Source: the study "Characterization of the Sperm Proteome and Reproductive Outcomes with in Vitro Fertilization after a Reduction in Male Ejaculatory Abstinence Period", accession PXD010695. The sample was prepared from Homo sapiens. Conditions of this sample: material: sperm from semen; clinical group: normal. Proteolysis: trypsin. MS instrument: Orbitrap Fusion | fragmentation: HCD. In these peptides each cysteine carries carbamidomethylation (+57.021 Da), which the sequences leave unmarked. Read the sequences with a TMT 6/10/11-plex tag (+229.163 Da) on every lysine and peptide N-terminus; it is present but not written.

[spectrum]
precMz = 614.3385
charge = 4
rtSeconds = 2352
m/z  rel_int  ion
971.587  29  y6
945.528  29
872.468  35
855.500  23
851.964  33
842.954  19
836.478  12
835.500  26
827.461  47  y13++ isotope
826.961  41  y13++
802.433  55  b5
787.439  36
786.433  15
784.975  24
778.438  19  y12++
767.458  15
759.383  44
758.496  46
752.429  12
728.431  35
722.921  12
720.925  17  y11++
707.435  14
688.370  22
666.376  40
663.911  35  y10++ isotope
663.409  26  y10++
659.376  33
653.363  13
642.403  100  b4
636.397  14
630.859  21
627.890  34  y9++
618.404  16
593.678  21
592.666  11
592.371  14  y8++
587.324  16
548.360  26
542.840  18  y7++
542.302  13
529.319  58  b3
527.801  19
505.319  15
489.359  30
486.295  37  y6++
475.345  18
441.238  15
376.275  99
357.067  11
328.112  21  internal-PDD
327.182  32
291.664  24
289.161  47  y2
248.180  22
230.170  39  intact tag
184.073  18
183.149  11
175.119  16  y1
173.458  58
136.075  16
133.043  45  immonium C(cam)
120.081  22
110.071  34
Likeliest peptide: ELGICPDDAAVIPIKN(+0.98)NR
Match probability: 0.85
Close rivals: another sequence or form (0.15)
Precursor mass error: -4.3 ppm
Share of listed intensity explained: 38%
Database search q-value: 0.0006
From protein: Prolactin-inducible protein (PIP, P12273)
Residues: 119-136
Organism: Homo sapiens